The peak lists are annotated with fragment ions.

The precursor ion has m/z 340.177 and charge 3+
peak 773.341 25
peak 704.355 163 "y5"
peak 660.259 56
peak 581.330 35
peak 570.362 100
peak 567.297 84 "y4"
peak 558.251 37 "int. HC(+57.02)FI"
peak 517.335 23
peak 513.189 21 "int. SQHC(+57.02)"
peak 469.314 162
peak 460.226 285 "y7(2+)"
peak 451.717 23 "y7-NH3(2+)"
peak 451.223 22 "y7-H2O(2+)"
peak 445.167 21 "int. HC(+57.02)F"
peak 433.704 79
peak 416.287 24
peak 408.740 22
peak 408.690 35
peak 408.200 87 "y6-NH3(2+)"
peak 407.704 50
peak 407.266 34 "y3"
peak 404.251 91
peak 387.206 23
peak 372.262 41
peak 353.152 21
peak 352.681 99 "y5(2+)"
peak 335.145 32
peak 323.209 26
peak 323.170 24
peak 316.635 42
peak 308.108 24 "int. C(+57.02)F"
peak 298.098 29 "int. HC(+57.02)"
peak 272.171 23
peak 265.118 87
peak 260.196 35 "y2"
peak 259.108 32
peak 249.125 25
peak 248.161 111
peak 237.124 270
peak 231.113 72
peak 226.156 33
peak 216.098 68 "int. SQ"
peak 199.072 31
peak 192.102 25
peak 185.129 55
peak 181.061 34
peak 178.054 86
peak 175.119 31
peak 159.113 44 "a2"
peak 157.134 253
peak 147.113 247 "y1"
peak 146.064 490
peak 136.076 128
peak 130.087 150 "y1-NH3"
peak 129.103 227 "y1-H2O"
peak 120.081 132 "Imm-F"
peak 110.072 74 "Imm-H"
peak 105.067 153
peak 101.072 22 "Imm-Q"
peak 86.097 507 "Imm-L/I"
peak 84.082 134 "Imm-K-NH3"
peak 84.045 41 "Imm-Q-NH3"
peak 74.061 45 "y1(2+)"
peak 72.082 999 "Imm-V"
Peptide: VSQHC(+57.02)FIK - 0.99
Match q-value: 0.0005 | Source protein: Superkiller protein 3 (SKI3, P17883) | Position in protein: 1003-1010 | Taxon: Saccharomyces cerevisiae | Stretches of unproven order: S2-Q3

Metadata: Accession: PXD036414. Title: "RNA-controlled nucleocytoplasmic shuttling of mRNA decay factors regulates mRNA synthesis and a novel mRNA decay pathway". Sample source (organism): Saccharomyces cerevisiae. Sample details: treatment: anti-FLAG pull-down (bait Xrn1-FLAG); extract: SDS-PAGE in-gel tryptic digest. The protein sample was treated with trypsin for digestion. Instrument: Q Exactive, HCD.